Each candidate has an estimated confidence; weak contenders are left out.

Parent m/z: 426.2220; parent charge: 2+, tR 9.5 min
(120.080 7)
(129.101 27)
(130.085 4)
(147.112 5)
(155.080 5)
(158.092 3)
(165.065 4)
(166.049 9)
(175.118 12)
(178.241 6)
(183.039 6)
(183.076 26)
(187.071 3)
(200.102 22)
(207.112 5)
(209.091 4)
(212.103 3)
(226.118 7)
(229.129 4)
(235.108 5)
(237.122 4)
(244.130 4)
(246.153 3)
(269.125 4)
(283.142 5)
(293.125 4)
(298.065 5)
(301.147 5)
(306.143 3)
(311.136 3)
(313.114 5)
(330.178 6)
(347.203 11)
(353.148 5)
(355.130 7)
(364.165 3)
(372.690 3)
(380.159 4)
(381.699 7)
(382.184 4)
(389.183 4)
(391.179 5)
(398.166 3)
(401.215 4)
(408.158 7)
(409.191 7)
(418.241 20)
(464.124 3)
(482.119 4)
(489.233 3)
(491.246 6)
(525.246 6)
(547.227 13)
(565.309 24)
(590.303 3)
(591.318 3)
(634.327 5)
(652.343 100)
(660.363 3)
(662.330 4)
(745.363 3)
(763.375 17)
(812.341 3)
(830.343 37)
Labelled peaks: 120.08: F immonium, 158.09: y1-NH3, 175.12: y1, 183.08: b2-NH3, 200.10: b2, 207.11: int SF-CO, 226.12: int ATA-H2O, 229.13: y2-NH3, 235.11: int SF, 244.13: int ATA, 246.15: y2, 269.13: b3-H2O, 306.14: int SFA, 330.18: y3-NH3, 347.20: y3, 381.70: y7-H2O++, 382.18: y7-NH3++, 401.22: y4-NH3, 418.24: y4, 565.31: y5, 634.33: y6-H2O, 652.34: y6, 763.38: y7-NH3
Possible identities:
* AQSFATAR	99%
Elemental formula: C36H58N12O12 | Theoretical neutral mass: 850.4297 Da | Share of listed intensity explained: 56% | Bonds covered: 6 of 7 | From protein: Uncharacterized protein (I4F81_002451, A0ACC3BQG2) | Measured neutral mass: 850.429 Da | Residues the ladder does not order: A1-Q2

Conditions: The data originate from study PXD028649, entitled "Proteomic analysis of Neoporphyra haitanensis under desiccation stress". The sample material stems from Pyropia haitanensis. Conditions of this sample: material: thalli; treatment: desiccation to 5% relative water content. Proteolysis was carried out with trypsin. Instrument: Orbitrap Fusion Lumos, HCD.